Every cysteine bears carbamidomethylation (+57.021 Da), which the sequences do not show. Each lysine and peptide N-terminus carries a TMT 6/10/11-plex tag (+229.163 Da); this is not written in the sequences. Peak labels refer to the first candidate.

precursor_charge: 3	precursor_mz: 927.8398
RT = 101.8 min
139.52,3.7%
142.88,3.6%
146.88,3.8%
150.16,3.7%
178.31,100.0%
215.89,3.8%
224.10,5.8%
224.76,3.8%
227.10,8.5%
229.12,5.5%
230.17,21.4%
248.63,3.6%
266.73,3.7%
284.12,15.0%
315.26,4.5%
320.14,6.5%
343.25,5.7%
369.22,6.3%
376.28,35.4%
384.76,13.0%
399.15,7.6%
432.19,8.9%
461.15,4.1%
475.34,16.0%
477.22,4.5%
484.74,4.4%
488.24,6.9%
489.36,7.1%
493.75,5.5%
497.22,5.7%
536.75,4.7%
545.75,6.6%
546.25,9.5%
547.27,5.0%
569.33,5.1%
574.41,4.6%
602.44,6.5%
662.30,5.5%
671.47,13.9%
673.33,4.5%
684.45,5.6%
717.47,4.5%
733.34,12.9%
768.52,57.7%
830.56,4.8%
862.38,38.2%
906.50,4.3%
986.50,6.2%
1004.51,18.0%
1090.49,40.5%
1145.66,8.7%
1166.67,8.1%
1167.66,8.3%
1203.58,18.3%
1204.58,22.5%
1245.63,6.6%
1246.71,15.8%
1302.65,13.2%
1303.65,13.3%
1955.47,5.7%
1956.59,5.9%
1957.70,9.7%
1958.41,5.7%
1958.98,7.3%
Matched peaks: 376.28 y1+, 475.34 y2+, 574.41 y3+, 671.47 y4+, 768.52 y5+, 384.76 y5++, 1166.67 y9+, 547.27 b3+, 662.30 b4+, 733.34 b5+, 862.38 b6+, 1090.49 b8+, 1203.58 b9+, 1302.65 b10+, 284.12 int(PDA), 399.15 int(PDAD), 230.17 intact tag, 1167.66 y9+ isotope, 1204.58 b9+ isotope, 1303.65 b10+ isotope
Sequences that fit:
1) MADDAELDLVILSPDADPPVVK | 99%
Mass error: +1.9 ppm | Cleavages seen: 13 of 21 | Observed mass: 2780.498 Da | Order not shown by the fragments: M1-D3, L7-D8, I11-S13, P14-D17

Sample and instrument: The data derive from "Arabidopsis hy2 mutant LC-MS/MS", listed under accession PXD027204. Source organism: Arabidopsis thaliana. Sample conditions: strain: Col-4; material: seedlings; genotype: wild type; medium: half-strength Murashige and Skoog, 1% sucrose, agar; fraction: 5. Protein digestion was performed with trypsin. Run on Orbitrap Fusion Lumos, fragmented with HCD.